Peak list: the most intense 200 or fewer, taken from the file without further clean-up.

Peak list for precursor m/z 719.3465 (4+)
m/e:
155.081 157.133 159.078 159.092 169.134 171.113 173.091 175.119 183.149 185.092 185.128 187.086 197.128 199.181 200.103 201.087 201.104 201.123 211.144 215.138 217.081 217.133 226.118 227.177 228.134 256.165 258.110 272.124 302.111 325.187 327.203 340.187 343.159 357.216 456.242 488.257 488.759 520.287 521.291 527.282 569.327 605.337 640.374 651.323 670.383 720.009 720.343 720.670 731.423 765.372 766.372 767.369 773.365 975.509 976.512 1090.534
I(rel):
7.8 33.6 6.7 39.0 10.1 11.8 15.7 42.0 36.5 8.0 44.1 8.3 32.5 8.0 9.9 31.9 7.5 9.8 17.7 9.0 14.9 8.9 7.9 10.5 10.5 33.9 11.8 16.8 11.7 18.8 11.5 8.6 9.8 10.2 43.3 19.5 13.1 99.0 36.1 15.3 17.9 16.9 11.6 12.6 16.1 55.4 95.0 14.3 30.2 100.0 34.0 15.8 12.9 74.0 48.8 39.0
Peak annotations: 175.119 is y1 +R, 520.287 is y4 +PFT, 651.323 is y5 +M, 765.372 is y6 +N, 975.509 is y8 +PI, 488.257 is y8(2+), 1090.534 is y9 +D, 185.128 is b2 +AL, 256.165 is b3 +A, 456.242 is b5 +EA, 569.327 is b6 +I, 157.133 is a2, 173.091 is int AE-CO, 183.149 is int PI-CO, 200.103 is int AQ, 201.087 is int AE, 211.144 is int PI, 217.081 is int ES, 228.134 is int IN, 258.110 is int QE, 272.124 is int AEA, 302.111 is int WD, 325.187 is int PIN, 327.203 is int AIAA, 159.092 is Imm-W, 488.759 is y8(2+)+i, 521.291 is y4+i, 766.372 is y6+i, 767.369 is y6+2i, 976.512 is y8+i
Best match: ALAEAIAAEWDAQESEVDPINMPFTR - high, 90%
Modifications: none
Elemental formula: C126H192N32O43S
Share of listed intensity explained: 68%
Backbone bonds with an ion: 10 of 25
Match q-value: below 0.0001
From protein: ATPase (SPO0518, Q5LW25)
Protein positions: 48-73

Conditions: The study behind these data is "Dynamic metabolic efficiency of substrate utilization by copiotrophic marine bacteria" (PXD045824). Species listed for the study: Alteromonas macleodii and Ruegeria pomeroyi DSS-3. Sample details: strain: DSS-3; material: cells; medium: acetate. Digestion enzyme: trypsin. The spectra were recorded on Orbitrap Fusion.